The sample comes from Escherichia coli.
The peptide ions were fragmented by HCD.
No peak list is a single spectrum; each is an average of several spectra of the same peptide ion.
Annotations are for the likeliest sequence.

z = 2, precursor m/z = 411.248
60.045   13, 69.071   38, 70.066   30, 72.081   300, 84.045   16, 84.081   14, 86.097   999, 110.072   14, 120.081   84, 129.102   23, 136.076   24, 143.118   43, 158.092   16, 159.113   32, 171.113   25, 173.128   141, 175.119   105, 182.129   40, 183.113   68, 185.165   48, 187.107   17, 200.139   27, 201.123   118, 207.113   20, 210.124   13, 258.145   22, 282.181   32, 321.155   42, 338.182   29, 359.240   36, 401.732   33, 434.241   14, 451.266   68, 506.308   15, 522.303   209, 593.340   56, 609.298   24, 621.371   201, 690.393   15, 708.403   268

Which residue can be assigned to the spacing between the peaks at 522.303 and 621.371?
The gap equals 99.068 and corresponds to valine (V), which has a residue mass of 99.068.

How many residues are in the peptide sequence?
Number of residues: 7.

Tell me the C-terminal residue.
Arginine (R)

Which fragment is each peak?
m/z 175.119: y1 +R
m/z 338.182: y2 +Y
m/z 451.266: y3 +L
m/z 522.303: y4 +A
m/z 621.371: y5 +V
m/z 708.403: y6 +S
m/z 201.123: b2 +IS
m/z 158.092: y1-17
m/z 321.155: y2-17
m/z 434.241: y3-17
m/z 690.393: y6-18
m/z 183.113: b2-18
m/z 282.181: b3-18
m/z 173.128: a2
m/z 143.118: int. VA-28
m/z 159.113: int. SV-28
m/z 171.113: int. VA
m/z 187.107: int. SV
m/z 258.145: int. SVA
m/z 60.045: S immonium
m/z 72.081: V immonium
m/z 86.097: L/I immonium
m/z 136.076: Y immonium

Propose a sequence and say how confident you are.
ISVALYR
Posterior probability: 99%

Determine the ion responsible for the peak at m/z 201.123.
m/z 201.123 is due to b2, that is, the first 2 residues (IS), charge 1+.

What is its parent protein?
NADPH-dependent 7-cyano-7-deazaguanine reductase (queF, Q46920), residues 127 to 133.